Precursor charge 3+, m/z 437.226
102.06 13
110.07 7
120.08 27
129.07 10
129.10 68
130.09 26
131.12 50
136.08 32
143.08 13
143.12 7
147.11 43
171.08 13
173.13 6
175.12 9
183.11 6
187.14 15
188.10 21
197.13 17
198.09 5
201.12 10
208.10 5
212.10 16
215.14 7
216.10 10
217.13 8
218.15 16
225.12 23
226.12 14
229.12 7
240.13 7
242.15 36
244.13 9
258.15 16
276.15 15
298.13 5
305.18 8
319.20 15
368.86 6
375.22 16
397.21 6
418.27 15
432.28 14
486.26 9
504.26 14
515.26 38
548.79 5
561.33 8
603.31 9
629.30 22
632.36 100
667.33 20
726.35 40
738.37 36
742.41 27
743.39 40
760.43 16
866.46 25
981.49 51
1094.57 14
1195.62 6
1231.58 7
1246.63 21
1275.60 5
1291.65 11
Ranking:
1. NTIDKAYEVEK, probability 99%
PTMs: none
Share of listed intensity explained: 37%
Backbone bonds with an ion: 10 of 10
Measured neutral mass: 1308.656 Da
Peak identities:
* 147.11 = y1
* 276.15 = y2
* 375.22 = y3
* 504.26 = y4
* 667.33 = y5
* 738.37 = y6
* 866.46 = y7
* 981.49 = y8
* 1094.57 = y9
* 1195.62 = y10
* 216.10 = b2
* 129.10 = y1-18
* 130.09 = y1-17
* 258.15 = y2-18
* 486.26 = y4-18
* 198.09 = b2-18
* 188.10 = a2
* 102.06 = E immonium
* 136.08 = Y immonium

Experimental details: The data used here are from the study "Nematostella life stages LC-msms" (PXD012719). The sample derives from Nematostella vectensis. Proteins were cut into peptides with trypsin. These spectra were measured on Q Exactive. Peaks come from MaxQuant's processed lists, in which most multiply charged fragments are given as 1+.